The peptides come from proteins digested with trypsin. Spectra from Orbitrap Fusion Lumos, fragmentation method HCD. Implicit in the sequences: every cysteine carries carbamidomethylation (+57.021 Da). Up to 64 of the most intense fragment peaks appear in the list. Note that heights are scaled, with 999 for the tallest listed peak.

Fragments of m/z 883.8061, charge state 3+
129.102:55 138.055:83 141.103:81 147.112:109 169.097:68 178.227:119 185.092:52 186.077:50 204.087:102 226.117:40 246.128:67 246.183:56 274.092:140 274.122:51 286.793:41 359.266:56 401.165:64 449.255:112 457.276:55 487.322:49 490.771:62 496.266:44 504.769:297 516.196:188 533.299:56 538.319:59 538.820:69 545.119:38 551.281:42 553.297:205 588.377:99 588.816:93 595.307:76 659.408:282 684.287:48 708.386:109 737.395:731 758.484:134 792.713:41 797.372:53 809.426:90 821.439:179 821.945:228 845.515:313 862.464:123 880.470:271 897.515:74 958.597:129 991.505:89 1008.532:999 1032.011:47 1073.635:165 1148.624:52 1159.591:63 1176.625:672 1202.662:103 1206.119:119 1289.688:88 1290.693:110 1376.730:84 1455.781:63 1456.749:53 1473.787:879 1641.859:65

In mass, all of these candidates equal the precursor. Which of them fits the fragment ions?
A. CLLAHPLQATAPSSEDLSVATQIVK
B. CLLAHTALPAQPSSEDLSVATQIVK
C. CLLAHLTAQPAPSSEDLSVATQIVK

(C)

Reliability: 99%
Fragment assignments: y1 +K 147.112; y2 +V 246.183; y3 +I 359.266; y4 +Q 487.322; y5 +T 588.377; y6 +A 659.408; y7 +V 758.484; y8 +S 845.515; y9 +L 958.597; y10 +D 1073.635; y11 +E 1202.662; y12 +S 1289.688; y13 +S 1376.730; y14 +P 1473.787; y14 2+ 737.395; y16 +PA 1641.859; y16 2+ 821.439; b2 +CL 274.122; b5 +LAH 595.307; b6 +L 708.386; b7 +T 809.426; b8 +A 880.470; b9 +Q 1008.532; b9 2+ 504.769; b10 2+ +P 553.297; b11 +A 1176.625; b11 2+ 588.816; y1-H2O 129.102; y14-H2O 1455.781; y14-NH3 1456.749; b8-H2O 862.464; b9-NH3 991.505; b11-NH3 1159.591; a2 246.128; a11 1148.624; PA-CO internal 141.103; PA internal 169.097; PS internal 185.092; QP internal 226.117; PSSE internal 401.165; PSSED internal 516.196; y16 2+ isotope 821.945; y12 isotope 1290.693